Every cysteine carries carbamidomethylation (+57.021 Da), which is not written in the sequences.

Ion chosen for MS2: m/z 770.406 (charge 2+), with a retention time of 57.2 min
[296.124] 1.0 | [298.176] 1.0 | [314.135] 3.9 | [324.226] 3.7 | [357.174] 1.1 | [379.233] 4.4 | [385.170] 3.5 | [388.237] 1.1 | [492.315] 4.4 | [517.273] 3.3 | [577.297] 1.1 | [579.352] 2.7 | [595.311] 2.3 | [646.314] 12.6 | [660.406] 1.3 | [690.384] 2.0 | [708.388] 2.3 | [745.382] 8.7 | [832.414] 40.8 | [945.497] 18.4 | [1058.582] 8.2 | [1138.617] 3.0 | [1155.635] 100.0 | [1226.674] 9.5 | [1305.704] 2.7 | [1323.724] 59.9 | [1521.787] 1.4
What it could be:
  SEPAPLISVEEVNR	confident
Modified residues: none
Chemical formula: C66H110N18O24
Theoretical neutral mass: 1538.7940 Da
Matched intensity: 98%
Backbone bonds with an ion: 9 of 13
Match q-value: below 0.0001
Neutral mass: 1538.797 Da
What each peak is:
296.124 → b(3)-H2O
314.135 → b(3)
324.226 → int PLI
357.174 → a(4)
379.233 → int PAPL
385.170 → b(4)
492.315 → int PAPLI
517.273 → y(4)
577.297 → b(6)-H2O
579.352 → int PAPLIS
595.311 → b(6)
646.314 → y(5)
690.384 → b(7)-H2O
708.388 → b(7)
745.382 → y(6)
832.414 → y(7)
945.497 → y(8)
1058.582 → y(9)
1138.617 → y(10)-NH3
1155.635 → y(10)
1226.674 → y(11)
1305.704 → y(12)-H2O
1323.724 → y(12)

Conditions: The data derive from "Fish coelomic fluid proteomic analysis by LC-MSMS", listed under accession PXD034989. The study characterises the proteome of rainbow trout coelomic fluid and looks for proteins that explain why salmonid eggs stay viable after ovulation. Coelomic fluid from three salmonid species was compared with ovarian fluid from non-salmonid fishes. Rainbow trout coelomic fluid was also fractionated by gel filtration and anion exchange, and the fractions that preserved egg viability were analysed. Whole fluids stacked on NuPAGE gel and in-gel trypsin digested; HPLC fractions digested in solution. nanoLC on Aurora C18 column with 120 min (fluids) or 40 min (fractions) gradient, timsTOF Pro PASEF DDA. The protease here was trypsin. What were the spectra measured on? timsTOF Pro.